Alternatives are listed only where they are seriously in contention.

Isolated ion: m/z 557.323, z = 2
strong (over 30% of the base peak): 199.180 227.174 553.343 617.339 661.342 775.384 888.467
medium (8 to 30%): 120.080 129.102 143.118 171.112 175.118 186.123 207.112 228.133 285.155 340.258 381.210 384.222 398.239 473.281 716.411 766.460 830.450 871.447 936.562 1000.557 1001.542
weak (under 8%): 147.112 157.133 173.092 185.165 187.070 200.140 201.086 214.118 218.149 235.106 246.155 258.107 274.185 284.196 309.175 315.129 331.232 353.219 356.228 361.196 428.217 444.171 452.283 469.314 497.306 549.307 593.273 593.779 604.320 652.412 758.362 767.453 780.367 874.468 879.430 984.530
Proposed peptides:
* IGLNVPM(ox)VVR	90%
Calculated monoisotopic mass: 1112.6376 Da
Explained intensity: 33%
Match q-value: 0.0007
Order not shown by the fragments: P6-V8
Peak assignments: a2 143.118 | b2 171.112 | y1 175.118 | y2 274.185 | b3 284.196 | int GLN 285.155 | y5(2+) 309.175 | y3-17 356.228 | b4-17 381.210 | int GLNV 384.222 | b4 398.239 | a5 469.314 | b5 497.306 | y5-64 553.343 | y5 617.339 | y6-64 652.412 | y6 716.411 | y7 830.450 | y9-64 936.562 | y9 1000.557

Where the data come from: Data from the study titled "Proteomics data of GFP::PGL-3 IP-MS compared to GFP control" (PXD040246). The sample originates from Caenorhabditis elegans. Sample details: material: embryos; treatment: heat stress (26 °C); extract: GFP-Trap immunoprecipitation. Digestion protease: trypsin. Instrument: Orbitrap Exploris 480, HCD.